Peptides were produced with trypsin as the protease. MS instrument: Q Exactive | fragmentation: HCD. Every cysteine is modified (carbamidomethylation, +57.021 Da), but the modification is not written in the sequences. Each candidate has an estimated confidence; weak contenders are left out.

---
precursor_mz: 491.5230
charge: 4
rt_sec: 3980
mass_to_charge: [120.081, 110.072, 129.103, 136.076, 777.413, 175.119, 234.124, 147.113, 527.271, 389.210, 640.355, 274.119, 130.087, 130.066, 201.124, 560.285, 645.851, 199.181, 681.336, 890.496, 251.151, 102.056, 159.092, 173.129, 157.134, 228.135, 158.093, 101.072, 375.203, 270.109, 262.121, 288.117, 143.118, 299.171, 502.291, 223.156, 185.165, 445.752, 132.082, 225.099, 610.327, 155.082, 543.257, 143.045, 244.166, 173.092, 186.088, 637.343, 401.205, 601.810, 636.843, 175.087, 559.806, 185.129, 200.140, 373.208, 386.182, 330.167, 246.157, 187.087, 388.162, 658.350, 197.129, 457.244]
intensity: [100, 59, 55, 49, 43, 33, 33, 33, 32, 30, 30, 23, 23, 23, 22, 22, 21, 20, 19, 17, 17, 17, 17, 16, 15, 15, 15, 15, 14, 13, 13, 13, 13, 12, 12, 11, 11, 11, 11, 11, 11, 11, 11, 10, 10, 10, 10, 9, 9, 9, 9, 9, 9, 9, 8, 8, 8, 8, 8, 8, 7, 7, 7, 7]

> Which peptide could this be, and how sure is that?
NFLNAIATDIIHLHSQR (prob. 90%)

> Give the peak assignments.
y1 at 175.119; y4 at 527.271; y5 at 640.355; y6 at 777.413; y6^2 at 389.210; y7 at 890.496; y7^2 at 445.752; y8^2 at 502.291; y9^2 at 559.806; y10^2 at 610.327; y11^2 at 645.851; b2 at 262.121; b3 at 375.203; b5 at 560.285; y1-17 at 158.093; y11-18^2 at 636.843; y11-17^2 at 637.343; b5-17 at 543.257; a2 at 234.124; internal-AT-18 at 155.082; internal-AI-28 at 157.134; internal-AT at 173.092; internal-AI at 185.129; internal-NA at 186.088; internal-LN-28 at 200.140; internal-IH-28 at 223.156; internal-HS at 225.099; internal-LN at 228.135; internal-IH at 251.151; internal-ATD-18 at 270.109; internal-ATD at 288.117; internal-LNA at 299.171; internal-TDI at 330.167; internal-IATD at 401.205; immonium Q at 101.072; immonium H at 110.072; immonium F at 120.081

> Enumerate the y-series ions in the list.
y1, y4, y5, y6, y7, y8, y9, y10 and y11.